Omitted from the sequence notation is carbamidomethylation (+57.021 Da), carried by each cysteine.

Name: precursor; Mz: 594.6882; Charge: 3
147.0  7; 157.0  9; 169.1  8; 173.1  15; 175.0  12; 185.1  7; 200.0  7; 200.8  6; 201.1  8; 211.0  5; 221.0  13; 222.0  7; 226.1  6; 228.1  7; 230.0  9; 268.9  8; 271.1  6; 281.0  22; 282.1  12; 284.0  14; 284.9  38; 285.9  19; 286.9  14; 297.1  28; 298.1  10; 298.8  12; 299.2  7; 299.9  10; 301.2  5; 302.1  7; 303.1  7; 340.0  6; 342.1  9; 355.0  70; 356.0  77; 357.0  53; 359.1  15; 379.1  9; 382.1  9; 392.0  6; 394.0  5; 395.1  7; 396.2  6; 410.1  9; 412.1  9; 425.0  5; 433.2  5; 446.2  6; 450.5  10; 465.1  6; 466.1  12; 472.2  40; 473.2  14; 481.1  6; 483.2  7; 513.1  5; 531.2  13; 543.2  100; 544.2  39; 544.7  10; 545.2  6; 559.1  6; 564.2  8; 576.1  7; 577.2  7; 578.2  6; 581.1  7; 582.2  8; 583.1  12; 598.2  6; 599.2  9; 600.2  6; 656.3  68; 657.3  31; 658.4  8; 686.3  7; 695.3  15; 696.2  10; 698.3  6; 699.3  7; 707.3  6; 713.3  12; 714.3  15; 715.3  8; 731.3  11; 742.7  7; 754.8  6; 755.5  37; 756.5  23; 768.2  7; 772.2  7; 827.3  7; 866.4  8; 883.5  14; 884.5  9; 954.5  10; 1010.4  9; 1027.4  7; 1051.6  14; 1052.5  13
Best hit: SLTQTSLPAQVLALALR
Match confidence: almost certain, 99%
Matched intensity: 43%
Backbone bonds with an ion: 13 of 16
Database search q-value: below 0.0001
Taxon: Trichodesmium erythraeum
Observed mass: 1781.043 Da
Order not shown by the fragments: S1-L2, Q4-T5, A15-L16
Peak labels:
y1-H2O	157.0
a2	173.1
y1	175.0
b2	201.1
y2-NH3	271.1
b3-H2O	284.0
b3	302.1
y3-NH3	342.1
y3	359.1
b4-H2O	412.1
y4	472.2
y4+i	473.2
b5	531.2
y5	543.2
y5+i	544.2
y11²⁺	583.1
y6	656.3
y6+i	657.3
b7-H2O	713.3
b7-NH3	714.3
b7-NH3+i	715.3
b7	731.3
y7	755.5
y7+i	756.5
y8	883.5
y8+i	884.5
y9	954.5
b10-NH3	1010.4
b10	1027.4
y10	1051.6

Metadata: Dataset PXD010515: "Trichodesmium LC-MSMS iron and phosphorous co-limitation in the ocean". organism=Trichodesmium erythraeum IMS101. Recorded for this sample: strain: IMS101. Proteolysis: trypsin. Analysis was carried out on Orbitrap Fusion. The fragment scans are low resolution (about ±0.5 m/z).